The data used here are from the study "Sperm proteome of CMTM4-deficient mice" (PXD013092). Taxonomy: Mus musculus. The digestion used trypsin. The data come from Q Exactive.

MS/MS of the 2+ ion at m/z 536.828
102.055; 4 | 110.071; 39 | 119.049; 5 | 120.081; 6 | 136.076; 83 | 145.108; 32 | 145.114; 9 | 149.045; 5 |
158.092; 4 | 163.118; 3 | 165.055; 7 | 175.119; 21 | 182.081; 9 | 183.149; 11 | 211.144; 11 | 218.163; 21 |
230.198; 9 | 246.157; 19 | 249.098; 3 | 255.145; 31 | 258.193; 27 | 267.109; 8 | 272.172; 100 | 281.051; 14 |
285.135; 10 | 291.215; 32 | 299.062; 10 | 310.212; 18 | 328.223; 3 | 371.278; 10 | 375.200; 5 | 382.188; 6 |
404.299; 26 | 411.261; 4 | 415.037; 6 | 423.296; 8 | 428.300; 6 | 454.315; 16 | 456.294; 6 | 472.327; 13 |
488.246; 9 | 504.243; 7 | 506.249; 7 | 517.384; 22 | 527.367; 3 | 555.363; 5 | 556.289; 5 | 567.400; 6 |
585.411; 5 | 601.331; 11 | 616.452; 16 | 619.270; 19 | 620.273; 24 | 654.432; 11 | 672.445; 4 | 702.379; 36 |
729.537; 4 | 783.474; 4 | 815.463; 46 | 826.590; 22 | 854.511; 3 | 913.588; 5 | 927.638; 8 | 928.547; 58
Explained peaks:
y1 175.119
y2 272.172
y4 488.246
y5 601.331
y6 702.379
y7 815.463
b1 258.193
b2 371.278
b3 472.327
b4 585.411
b5 672.445
y1-NH3 158.092
y2-NH3 255.145
b3-H2O 454.315
b4-H2O 567.400
b5-H2O 654.432
b6-H2O 783.474
a1 230.198
int(ITL-H2O) 310.212
int(ITL) 328.223
imm(E) 102.055
tag ion 145.108
Putative peptide: [iTRAQ4plex]-LITLSEPR (99%)
Elemental formula: C45[13C]3H85N12[15N]O14 | Bonds covered: 7 of 7 | Measured neutral mass: 1071.641 Da